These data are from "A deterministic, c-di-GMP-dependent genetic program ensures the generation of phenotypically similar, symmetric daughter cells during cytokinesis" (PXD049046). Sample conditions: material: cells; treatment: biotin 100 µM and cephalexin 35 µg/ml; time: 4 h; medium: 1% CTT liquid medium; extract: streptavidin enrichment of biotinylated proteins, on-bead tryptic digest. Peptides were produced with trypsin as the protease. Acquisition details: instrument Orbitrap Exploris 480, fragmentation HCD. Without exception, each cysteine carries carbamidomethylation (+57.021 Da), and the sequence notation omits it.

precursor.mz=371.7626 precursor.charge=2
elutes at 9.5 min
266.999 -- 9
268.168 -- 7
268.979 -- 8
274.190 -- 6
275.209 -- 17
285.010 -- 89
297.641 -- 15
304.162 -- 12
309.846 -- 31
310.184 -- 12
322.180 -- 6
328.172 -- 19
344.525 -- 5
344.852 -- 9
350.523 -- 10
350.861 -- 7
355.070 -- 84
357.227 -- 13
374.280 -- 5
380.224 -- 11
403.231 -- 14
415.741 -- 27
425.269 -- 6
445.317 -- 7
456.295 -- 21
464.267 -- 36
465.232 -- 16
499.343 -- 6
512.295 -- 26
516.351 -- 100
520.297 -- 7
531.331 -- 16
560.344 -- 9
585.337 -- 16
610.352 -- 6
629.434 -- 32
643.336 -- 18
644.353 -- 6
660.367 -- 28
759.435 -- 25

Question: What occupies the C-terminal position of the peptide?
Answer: Lysine (K).

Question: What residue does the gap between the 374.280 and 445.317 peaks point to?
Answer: The separation is 71.037, consistent with alanine (A) at residue mass 71.037.

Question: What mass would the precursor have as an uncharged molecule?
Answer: First m/z − 1.00728, then × 2: 741.511 Da.

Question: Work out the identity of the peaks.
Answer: 275.209 y2 +KK, 374.280 y3 +V, 445.317 y4 +A, 516.351 y5 +A, 629.434 y6 +I

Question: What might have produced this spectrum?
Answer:
1. IIAAVKK (confidence 99%)
Probable second peptide in the scan: ADPAVEKVER, 3+, precursor 371.87. Ions: 304.162 y2, 403.231 y3, 531.331 y4, 660.367 y5, 759.435 y6